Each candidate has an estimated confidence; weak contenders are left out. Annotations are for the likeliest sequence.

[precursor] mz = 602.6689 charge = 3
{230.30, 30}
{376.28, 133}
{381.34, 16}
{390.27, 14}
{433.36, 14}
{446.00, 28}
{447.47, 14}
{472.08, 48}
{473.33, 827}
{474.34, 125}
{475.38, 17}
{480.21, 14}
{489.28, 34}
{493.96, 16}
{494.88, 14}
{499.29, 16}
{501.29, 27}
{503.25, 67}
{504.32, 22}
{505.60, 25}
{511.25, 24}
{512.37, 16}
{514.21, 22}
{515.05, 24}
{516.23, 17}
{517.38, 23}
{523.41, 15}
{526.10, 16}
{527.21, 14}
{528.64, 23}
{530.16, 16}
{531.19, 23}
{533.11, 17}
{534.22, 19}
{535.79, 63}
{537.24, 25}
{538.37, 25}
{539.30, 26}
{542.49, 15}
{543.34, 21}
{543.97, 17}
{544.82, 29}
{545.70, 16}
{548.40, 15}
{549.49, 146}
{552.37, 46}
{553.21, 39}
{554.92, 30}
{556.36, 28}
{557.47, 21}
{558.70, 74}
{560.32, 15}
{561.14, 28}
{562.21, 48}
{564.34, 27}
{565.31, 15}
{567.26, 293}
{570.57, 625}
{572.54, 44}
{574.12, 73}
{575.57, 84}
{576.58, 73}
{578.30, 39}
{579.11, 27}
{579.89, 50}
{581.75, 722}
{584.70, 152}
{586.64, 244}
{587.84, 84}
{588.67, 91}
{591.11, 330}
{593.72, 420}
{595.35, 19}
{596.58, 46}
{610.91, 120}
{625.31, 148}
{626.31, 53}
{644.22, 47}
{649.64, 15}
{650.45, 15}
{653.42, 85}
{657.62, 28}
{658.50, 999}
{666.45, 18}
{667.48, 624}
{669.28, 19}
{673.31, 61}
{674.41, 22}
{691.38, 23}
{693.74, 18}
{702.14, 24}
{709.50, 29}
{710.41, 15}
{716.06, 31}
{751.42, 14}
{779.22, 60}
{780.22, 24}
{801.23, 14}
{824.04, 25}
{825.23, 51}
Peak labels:
376.28,y1 +K[+229.1629]
473.33,y2 +P
591.11,y9++
511.25,b3 +[+229.1629]-HSG
625.31,b4 +N
503.25,b8++
567.26,b9++ +Q
610.91,b10++ +S
667.48,b11++ +I
658.50,b11-H2O++
474.34,y2 M+1
626.31,b4 M+1
Possible peptides:
* [+229.1629]-HSGNPGPEQSIPK[+229.1629] - confident
Modified residues: a TMT 6/10/11-plex tag on the N-terminus and a TMT 6/10/11-plex tag on K13; Calculated monoisotopic mass: 1804.9837 Da; Precursor mass error: +0.6 ppm; Matched intensity: 44%; Protein: Intermembrane lipid transfer protein VPS13B (VPS13B, Q7Z7G8); Position in protein: 2221-2233; Taxon: Homo sapiens; Stretches of unproven order: H1-G3, P5-E8

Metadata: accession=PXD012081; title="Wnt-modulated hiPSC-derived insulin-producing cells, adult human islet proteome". The sample originates from Homo sapiens. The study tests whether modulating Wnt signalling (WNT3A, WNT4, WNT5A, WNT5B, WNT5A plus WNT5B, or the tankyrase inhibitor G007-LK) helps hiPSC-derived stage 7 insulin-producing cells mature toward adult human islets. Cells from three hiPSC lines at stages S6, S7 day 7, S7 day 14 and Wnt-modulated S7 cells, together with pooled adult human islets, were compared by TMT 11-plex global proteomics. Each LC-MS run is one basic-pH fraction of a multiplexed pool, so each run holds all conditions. Recorded for this sample: run type: fraction series; material: hiPSC-derived pancreatic endocrine cells and adult pancreatic islets (mixed in TMT pool); extract: basic pH reversed-phase peptide fraction. Proteins were cut into peptides with trypsin. Acquisition details: instrument Orbitrap Fusion, fragmentation CID. Low-resolution MS/MS; allow 0.5 m/z on fragment masses.